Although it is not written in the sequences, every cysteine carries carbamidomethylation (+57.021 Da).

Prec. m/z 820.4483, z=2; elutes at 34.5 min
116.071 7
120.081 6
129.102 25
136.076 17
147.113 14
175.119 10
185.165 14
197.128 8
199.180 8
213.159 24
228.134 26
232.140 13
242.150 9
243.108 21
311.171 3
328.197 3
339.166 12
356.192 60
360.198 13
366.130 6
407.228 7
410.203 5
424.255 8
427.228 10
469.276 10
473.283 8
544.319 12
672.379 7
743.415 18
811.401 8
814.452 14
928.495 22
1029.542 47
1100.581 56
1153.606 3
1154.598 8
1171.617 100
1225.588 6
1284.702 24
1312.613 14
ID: LNQIAATNAAQALQGR (0.99)
Elemental formula: C68H118N24O23
Monoisotopic mass: 1638.8802 Da
Explained intensity: 74%
Bond coverage: 14 of 15
Neutral mass: 1638.882 Da
Order not shown by the fragments: L1-N2
Peaks accounted for:
116.071 7 ?
120.081 6 ?
129.102 25 ?
136.076 17 ?
147.113 14 ?
175.119 10 y1
185.165 14 ?
197.128 8 ?
199.180 8 ?
213.159 24 ?
228.134 26 b2
232.140 13 y2
242.150 9 internal QI
243.108 21 internal NQ
311.171 3 ?
328.197 3 a3
339.166 12 b3-NH3
356.192 60 b3
360.198 13 y3
366.130 6 ?
407.228 7 ?
410.203 5 ?
424.255 8 ?
427.228 10 internal NQIA
469.276 10 b4
473.283 8 y4
544.319 12 y5
672.379 7 y6
743.415 18 y7
811.401 8 ?
814.452 14 y8
928.495 22 y9
1029.542 47 y10
1100.581 56 y11
1153.606 3 y12-H2O
1154.598 8 y12-NH3
1171.617 100 y12
1225.588 6 ?
1284.702 24 y13
1312.613 14 ?

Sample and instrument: Protease: trypsin. Measured on Q Exactive HF.